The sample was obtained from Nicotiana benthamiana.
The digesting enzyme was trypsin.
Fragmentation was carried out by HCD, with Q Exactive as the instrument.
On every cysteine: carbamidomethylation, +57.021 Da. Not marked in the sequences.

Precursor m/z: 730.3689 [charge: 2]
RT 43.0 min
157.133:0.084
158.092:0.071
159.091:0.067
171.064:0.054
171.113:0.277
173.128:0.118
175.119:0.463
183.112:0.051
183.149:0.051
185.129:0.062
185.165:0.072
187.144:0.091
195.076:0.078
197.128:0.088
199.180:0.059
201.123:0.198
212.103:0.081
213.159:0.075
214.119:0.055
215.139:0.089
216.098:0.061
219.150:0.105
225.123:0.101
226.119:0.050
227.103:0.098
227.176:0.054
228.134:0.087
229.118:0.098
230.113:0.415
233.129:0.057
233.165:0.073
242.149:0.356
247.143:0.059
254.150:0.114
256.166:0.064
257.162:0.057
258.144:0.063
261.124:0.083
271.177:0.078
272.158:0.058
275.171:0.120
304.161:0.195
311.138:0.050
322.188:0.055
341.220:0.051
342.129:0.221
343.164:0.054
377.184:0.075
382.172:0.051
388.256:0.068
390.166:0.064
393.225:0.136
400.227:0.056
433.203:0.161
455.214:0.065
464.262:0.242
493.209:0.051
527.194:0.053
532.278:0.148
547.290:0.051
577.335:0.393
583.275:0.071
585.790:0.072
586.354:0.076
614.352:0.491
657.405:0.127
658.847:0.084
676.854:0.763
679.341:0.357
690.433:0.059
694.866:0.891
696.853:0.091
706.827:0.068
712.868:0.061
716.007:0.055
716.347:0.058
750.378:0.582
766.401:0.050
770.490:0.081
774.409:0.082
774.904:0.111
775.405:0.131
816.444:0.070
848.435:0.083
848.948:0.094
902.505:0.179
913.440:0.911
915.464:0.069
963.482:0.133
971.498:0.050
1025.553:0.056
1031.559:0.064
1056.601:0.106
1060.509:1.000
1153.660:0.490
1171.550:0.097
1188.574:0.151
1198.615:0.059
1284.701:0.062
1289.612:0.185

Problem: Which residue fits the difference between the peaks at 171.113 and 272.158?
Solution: Observed 101.045, residue mass 101.048, matched to threonine (T).

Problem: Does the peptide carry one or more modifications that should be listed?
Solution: The answer is no.

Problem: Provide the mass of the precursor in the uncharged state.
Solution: 1458.723 Da. Working: subtract the proton mass 1.00728 from the m/z, then multiply by 2.

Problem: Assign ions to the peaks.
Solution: 175.119 y1 +R, 304.161 y2 +E, 433.203 y3 +E, 532.278 y4 +V, 679.341 y5 +F, 750.378 y6 +A, 913.440 y7 +Y, 1060.509 y8 +F, 1188.574 y9 +Q, 1289.612 y10 +T, 171.113 b2 +GI, 272.158 b3 +T, 547.290 b5 +QF, 158.092 y1-NH3, 1171.550 y9-NH3, 585.790 y9-H2O++, 254.150 b3-H2O, 377.184 internal TQF

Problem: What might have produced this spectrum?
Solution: GITQFYAFVEER
Certainty: 0.90